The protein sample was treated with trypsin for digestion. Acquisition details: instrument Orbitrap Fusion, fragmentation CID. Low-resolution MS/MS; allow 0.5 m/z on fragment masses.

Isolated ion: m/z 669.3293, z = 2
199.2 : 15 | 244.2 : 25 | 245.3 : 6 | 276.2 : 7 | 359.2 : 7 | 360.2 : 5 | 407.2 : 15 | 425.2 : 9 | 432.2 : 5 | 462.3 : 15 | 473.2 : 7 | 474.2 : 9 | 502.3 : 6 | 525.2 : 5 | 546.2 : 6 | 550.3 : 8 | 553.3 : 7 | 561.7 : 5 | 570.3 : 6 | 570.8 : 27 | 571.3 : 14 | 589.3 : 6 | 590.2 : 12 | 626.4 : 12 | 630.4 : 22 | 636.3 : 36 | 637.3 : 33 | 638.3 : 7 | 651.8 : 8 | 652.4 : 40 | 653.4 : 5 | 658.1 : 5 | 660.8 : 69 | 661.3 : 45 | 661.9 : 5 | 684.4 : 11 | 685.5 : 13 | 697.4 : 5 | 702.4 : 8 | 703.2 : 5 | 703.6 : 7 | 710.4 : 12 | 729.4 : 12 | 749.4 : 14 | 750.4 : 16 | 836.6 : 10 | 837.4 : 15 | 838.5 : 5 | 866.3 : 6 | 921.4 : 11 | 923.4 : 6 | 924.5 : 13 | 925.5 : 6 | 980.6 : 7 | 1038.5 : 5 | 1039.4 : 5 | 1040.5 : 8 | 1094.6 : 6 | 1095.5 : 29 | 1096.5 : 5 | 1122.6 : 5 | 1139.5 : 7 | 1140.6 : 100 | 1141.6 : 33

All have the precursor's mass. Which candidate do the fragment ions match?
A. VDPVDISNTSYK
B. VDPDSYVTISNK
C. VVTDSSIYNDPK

Choice C, VVTDSSIYNDPK. Matched b and y ions stand at 0 for A, 1 for B and 16 for C.

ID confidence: confident, 99%
Peak annotations:
ion	m/z
b2	199.2
y2	244.2
y3	359.2
y8 2+	462.3
y4	473.2
a5	474.2
b5	502.3
y10 2+	570.3
b6-H2O	571.3
b6	589.3
y5	636.3
precursor-H2O 2+	660.8
precursor-NH3 2+	661.3
b7-H2O	684.4
b7	702.4
y6	749.4
y7	836.6
a8	837.4
y8	923.4
y9	1038.5
b10	1094.6
y10-NH3	1122.6
y10	1139.5